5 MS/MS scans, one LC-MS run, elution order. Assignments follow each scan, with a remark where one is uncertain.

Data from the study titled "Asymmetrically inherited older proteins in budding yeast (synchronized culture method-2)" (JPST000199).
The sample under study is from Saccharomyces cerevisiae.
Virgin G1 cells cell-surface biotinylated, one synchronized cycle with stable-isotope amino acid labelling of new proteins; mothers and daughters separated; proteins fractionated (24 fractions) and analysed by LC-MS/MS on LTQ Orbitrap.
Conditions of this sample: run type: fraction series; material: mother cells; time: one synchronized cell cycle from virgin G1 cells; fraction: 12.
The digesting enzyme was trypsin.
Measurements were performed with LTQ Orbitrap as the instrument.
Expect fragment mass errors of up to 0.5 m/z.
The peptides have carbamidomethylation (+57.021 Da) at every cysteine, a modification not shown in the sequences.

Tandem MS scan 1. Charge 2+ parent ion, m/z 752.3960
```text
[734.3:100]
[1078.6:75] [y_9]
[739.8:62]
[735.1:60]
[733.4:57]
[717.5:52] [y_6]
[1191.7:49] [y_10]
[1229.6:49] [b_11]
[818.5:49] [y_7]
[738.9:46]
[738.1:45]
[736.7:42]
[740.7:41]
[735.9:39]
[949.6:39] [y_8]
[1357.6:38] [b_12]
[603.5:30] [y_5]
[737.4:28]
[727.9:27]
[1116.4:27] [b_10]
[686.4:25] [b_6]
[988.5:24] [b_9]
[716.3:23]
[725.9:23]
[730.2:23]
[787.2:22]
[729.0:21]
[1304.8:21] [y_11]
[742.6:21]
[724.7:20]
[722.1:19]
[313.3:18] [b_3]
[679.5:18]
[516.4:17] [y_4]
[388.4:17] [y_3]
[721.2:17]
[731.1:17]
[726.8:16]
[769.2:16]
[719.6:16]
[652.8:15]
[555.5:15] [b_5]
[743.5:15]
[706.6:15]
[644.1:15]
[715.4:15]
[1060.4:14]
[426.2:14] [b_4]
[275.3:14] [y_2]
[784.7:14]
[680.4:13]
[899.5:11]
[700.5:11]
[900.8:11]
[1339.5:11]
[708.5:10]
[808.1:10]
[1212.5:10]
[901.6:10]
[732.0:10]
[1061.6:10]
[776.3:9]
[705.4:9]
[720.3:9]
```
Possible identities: {"AQIIEMTNSQIQK": 0.99}
Modified residues: none | Elemental formula: C63H110N18O22S | Mass error: +0.8 ppm | Measured neutral mass: 1502.777 Da

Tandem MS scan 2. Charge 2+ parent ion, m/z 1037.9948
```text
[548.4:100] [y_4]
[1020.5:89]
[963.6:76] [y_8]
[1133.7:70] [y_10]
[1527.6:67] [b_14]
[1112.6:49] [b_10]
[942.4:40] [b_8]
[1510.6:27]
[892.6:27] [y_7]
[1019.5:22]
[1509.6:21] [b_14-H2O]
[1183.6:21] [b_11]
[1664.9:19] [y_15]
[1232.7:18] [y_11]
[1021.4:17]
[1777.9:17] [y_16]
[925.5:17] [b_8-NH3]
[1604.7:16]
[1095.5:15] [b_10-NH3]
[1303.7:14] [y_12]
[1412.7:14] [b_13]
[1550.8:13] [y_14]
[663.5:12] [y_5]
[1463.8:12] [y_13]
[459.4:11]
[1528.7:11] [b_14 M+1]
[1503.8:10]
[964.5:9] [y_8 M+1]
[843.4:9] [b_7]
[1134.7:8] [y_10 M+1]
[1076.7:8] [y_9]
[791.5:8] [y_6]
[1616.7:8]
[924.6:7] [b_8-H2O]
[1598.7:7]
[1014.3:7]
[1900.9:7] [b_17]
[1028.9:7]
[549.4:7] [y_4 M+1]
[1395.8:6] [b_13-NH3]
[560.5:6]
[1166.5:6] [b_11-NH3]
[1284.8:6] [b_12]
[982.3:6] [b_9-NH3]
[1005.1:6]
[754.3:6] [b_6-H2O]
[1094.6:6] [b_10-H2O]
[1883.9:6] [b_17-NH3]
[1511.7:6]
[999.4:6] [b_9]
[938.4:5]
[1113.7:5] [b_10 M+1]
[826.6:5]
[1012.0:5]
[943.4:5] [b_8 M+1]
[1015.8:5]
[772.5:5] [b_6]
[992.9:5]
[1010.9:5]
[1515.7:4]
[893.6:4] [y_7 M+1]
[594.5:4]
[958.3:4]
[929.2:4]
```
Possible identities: {"CHLNSCAVGIATQDPYLR": 0.99}
Modified residues: only the fixed ones | Elemental formula: C87H139N27O28S2 | Mass error: +1.3 ppm | Measured neutral mass: 2073.975 Da

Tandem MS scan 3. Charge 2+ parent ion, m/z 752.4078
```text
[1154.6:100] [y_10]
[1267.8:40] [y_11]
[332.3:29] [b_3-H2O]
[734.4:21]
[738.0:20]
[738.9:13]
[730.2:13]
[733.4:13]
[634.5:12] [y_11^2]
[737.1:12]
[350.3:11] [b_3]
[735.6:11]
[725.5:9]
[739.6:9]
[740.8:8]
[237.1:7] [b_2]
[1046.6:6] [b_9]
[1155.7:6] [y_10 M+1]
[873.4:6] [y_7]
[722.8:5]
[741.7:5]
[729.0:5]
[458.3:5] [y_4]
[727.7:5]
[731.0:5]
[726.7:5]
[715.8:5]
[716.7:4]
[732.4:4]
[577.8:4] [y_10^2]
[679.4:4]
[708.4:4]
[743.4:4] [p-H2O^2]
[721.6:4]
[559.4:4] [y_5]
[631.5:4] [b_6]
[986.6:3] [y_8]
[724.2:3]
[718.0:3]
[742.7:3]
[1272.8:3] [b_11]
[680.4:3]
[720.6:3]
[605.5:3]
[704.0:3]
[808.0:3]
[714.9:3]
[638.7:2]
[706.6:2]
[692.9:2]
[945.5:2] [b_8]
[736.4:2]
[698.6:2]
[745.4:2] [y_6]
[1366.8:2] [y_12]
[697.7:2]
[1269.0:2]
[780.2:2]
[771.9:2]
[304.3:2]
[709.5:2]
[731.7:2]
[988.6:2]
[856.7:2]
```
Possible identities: {"HVIPAIQWTPEGR": 0.99}
Modified residues: none | Elemental formula: C69H106N20O18 | Mass error: +1.1 ppm | Measured neutral mass: 1502.801 Da

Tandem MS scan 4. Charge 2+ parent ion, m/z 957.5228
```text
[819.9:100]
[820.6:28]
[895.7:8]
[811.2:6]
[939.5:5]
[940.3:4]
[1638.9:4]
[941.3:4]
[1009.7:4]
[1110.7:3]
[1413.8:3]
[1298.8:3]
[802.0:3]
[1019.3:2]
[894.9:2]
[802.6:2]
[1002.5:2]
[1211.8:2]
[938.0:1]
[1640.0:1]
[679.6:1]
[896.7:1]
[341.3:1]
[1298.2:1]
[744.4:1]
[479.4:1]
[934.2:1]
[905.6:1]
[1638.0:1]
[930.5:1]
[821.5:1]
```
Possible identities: unknown
Measured neutral mass: 1913.031 Da

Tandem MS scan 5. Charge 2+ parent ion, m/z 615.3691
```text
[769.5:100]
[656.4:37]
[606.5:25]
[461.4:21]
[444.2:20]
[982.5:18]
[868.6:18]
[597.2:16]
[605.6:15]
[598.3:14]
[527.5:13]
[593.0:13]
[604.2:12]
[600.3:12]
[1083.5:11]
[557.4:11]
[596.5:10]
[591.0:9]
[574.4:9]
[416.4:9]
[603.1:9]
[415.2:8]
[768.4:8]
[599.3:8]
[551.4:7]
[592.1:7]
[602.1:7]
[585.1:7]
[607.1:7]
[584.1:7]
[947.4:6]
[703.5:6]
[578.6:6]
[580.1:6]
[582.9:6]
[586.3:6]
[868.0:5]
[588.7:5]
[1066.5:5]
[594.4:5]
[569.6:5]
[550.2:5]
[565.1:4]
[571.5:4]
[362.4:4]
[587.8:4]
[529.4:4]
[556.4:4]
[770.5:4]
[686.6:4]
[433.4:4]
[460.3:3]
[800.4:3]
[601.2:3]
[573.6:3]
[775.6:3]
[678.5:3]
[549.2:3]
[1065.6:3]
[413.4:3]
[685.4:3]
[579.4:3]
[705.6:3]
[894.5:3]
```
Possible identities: no reliable match
Measured neutral mass: 1228.724 Da